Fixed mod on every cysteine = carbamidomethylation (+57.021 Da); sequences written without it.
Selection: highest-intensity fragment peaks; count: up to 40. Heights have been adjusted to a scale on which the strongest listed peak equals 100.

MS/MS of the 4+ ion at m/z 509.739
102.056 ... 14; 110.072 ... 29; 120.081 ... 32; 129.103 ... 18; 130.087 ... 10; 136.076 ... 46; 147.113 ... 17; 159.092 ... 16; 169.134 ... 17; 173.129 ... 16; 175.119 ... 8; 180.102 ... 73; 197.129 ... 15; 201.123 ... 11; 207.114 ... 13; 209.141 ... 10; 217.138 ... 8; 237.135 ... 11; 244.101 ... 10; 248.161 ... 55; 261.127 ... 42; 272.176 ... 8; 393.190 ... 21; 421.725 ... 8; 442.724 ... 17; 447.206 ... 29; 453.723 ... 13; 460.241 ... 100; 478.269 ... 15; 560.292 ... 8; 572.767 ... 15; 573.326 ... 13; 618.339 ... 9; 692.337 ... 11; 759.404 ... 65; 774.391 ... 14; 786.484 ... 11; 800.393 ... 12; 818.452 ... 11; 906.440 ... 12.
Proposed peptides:
  HVYTFHVMEAEGTNWSK: 0.90
Monoisotopic mass: 2034.9258 Da; Intensity explained: 31%; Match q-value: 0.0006; Protein: Phytanoyl-CoA dioxygenase domain-containing protein 1 (PHYHD1, A0A8V1AEX5); Protein's organism: Gallus gallus; Stretches of unproven order: H1-V2, Y3-H6, M8-E9, A10-E11, G12-S16
Labelled peaks: y1 = 147.113, y6 = 692.337, b2 = 237.135, b6++ = 393.190, b7++ = 442.724, b9++ = 572.767, y1-H2O = 129.103, y1-NH3 = 130.087, a2 = 209.141, imm E = 102.056, imm H = 110.072, imm F = 120.081, imm Y = 136.076, imm W = 159.092

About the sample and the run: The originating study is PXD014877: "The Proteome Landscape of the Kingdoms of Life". Recorded for this sample: organism: Gallus gallus; fraction: high-pH fraction 7. Proteins were subjected to digestion with trypsin. Fragmentation: HCD; instrument: Q Exactive.